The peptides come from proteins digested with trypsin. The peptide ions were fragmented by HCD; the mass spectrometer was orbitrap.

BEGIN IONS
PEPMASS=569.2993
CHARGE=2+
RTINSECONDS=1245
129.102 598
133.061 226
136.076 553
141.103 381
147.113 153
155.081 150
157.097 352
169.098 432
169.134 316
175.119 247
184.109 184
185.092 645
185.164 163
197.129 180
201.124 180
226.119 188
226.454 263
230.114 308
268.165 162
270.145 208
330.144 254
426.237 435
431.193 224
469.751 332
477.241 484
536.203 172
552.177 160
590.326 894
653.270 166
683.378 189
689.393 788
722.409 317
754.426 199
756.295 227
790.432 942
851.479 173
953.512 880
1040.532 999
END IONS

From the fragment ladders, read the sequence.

A precursor at m/z 569.2993 with charge 2+ means a neutral mass of 1136.584 Da.

Starting from water plus a proton (19.018), the y series reads from the C-terminus:
y1 175.119: +156.101 = R
y 477.241: +302.122 = unidentified residues
y 590.326: +113.085 = L/I
y 689.393: +99.067 = V
y 790.432: +101.039 = T
y 953.512: +163.080 = Y
y 1040.532: +87.020 = S
From the last y ion to the intact peptide (MH+): 97.06 = P

Partial sequence: PSYTVL<gap 302.122>R. L stands for leucine or isoleucine, which have the same mass.

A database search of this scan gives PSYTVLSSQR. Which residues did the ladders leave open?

302.122: SSQ, 302.123 by calculation
The peptide's calculated mass is 1136.583 Da.

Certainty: 99%
Ion assignments: 175.119: y1 | 477.241: y4 | 590.326: y5 | 689.393: y6 | 790.432: y7 | 953.512: y8 | 1040.532: y9 | 185.092: b2 | 330.144: b3-H2O | 431.193: b4-H2O | 157.097: a2 | 201.124: internal TV | 136.076: immonium Y